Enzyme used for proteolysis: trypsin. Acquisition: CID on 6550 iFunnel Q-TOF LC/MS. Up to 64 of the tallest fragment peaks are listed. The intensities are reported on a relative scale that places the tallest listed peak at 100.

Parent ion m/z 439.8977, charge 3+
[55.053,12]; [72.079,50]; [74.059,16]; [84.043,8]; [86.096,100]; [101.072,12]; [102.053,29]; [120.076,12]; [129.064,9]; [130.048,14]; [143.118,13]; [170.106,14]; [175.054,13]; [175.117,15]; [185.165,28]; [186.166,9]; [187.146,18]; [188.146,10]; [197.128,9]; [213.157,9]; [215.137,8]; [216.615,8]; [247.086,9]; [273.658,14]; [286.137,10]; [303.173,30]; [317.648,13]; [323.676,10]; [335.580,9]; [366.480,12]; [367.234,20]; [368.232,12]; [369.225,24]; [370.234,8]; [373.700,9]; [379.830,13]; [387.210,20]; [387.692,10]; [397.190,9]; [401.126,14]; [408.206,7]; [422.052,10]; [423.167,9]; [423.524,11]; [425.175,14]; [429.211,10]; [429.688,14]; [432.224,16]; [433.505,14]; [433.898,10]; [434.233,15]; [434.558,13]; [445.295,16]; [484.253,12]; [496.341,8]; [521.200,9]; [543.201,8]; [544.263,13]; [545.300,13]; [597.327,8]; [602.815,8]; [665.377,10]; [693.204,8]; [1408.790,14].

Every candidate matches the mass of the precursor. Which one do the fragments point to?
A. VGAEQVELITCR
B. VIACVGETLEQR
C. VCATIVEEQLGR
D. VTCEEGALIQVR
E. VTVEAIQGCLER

(B)
Count the b and y ions that match: 2 for A, 8 for B, 1 for C, 1 for D and 1 for E.

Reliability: almost certain, 99%
Matched peaks:
* 72.08 = immonium V
* 74.06 = immonium T
* 84.04 = immonium E-H2O
* 86.10 = immonium L/I
* 102.05 = immonium E
* 175.12 = y1
* 185.17 = a2
* 213.16 = b2
* 216.62 = y3^2
* 286.14 = int. VGE
* 303.17 = y2
* 323.68 = y5^2
* 387.21 = b4
* 408.21 = y7-NH3^2
* 432.22 = y3
* 433.90 = parent-H2O^3
* 434.23 = parent-H2O^3+i
* 544.26 = y10-H2O^2
* 545.30 = y4